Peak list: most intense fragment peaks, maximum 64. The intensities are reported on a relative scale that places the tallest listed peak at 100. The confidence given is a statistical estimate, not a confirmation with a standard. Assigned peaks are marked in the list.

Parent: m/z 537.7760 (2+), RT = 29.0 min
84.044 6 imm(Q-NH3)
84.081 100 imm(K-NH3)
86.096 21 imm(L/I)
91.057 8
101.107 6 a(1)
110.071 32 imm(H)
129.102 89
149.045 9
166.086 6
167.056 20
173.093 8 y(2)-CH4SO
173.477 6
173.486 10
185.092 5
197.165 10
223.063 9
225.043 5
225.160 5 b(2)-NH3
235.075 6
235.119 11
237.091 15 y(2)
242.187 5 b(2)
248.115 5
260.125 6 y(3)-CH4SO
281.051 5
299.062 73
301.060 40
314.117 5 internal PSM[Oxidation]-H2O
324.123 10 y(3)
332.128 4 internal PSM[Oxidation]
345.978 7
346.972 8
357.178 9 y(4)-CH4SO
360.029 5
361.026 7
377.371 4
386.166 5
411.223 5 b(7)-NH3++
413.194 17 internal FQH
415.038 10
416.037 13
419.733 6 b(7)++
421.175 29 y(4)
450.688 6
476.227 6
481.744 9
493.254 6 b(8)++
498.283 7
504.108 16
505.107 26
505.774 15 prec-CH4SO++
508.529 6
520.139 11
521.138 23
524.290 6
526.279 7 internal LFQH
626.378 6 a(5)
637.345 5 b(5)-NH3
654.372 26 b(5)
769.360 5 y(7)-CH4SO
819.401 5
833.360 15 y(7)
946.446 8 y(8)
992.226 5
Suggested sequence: KLFQHPSM[Oxidation]A
Probability: 0.99
Modifications: oxidation on M8
Matched intensity: 43%
Backbone bonds with an ion: 6 of 8
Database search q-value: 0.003
Protein's organism: Homo sapiens
Neutral mass: 1073.537 Da
Order not shown by the fragments: F3-H5

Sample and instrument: The specimen is from Homo sapiens. Conditions of this sample: run type: fraction series; strain: SK-N-MC expressing HLA-A*02:01; material: cells; health: Ewing sarcoma; treatment: interferon gamma; dose: 100 IU/mL; time: 24 h; extract: HLA class I peptides (bb7.2 immunoprecipitation); fraction: 6. The peptides were analyzed without enzymatic digestion. Fragmentation by HCD; spectra measured on Orbitrap Fusion.